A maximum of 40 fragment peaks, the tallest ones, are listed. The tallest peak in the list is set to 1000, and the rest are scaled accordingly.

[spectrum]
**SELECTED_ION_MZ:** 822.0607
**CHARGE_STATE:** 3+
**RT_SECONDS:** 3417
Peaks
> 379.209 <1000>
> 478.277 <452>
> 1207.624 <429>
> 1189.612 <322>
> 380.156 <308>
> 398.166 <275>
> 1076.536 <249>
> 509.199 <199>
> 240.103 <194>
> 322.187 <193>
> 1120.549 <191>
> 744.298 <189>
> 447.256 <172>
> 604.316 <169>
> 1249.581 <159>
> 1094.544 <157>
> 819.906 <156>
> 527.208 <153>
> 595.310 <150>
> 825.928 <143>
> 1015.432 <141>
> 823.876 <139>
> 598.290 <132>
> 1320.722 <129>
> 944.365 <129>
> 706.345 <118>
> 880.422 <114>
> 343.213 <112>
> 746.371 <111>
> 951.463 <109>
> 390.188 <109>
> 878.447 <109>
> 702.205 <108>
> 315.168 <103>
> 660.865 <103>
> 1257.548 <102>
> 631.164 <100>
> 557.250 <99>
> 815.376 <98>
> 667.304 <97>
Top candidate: AVVELHTADGTLIEAEAC(triox)DVGFR
Confidence: low, 40%
Marked peaks:
322.187: y2
379.209: y3
478.277: y4
595.310: b12-H2O(2+)
604.316: b12(2+)
660.865: b13(2+)
744.298: y6
944.365: y8
1015.432: y9
1076.536: b11-H2O
1094.544: b11
1189.612: b12-H2O
1207.624: b12
1257.548: y11
1320.722: b13

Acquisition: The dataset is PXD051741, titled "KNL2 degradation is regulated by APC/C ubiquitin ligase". The sample material stems from Arabidopsis thaliana. Conditions of this sample: extract: IgG bead affinity purification, in-gel tryptic digest. Digest: trypsin. The instrument was maXis.